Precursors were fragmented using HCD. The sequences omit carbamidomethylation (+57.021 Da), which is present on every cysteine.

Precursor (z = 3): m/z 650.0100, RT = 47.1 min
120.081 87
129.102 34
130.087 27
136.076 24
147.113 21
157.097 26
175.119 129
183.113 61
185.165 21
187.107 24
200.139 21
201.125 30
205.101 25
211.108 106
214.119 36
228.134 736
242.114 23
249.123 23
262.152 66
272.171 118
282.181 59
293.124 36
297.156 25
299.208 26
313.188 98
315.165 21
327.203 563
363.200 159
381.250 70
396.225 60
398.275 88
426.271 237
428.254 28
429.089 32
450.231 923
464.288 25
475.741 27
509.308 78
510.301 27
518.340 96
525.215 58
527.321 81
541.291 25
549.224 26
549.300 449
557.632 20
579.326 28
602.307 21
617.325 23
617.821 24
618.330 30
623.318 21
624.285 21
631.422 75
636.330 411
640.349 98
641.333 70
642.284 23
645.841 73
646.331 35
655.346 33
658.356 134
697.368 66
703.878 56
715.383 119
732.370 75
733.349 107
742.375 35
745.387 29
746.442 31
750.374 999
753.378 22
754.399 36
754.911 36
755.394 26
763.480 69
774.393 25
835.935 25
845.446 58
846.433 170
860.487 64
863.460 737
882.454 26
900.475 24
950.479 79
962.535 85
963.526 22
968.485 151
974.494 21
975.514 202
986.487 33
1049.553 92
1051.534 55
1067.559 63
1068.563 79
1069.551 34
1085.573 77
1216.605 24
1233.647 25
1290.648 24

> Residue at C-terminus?
R, that is, arginine.

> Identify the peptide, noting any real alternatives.
INVVTMGPSSVINSVSTSR
Match confidence: confident, 99%

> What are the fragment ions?
ion	m/z
y1	175.119
int(VT-H2O)	183.113
int(SV)	187.107
a2	200.139
int(VT)	201.125
b2-NH3	211.108
int(NV)	214.119
b2	228.134
int(GPS)	242.114
y2	262.152
int(INS-H2O)	297.156
a3	299.208
int(NVV)	313.188
int(INS)	315.165
b3	327.203
y3	363.200
a4	398.275
b4	426.271
y4	450.231
b5-H2O	509.308
b5	527.321
y5	549.300
y12^2	617.325
y6-H2O	618.330
y6	636.330
b6-H2O	640.349
b6-NH3	641.333
y13^2	645.841
b6	658.356
b7-H2O	697.368
b7	715.383
y7-H2O	732.370
y7-NH3	733.349
y7	750.374
y15-NH3^2	753.378
y8-H2O	845.446
y8-NH3	846.433
y8	863.460
y9	962.535
b10-H2O	968.485
b10	986.487
y10	1049.553
b11-H2O	1067.559
b11-H2O M+1	1068.563
b11	1085.573
y12-NH3	1216.605
y12	1233.647
y13	1290.648

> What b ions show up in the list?
b2, b3, b4, b5, b6, b7, b10 and b11.

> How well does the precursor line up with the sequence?
Error -0.7 ppm vs. calculated m/z 650.0105.

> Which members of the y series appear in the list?
y1, y2, y3, y4, y5, y6, y7, y8, y9, y10, y12 and y13.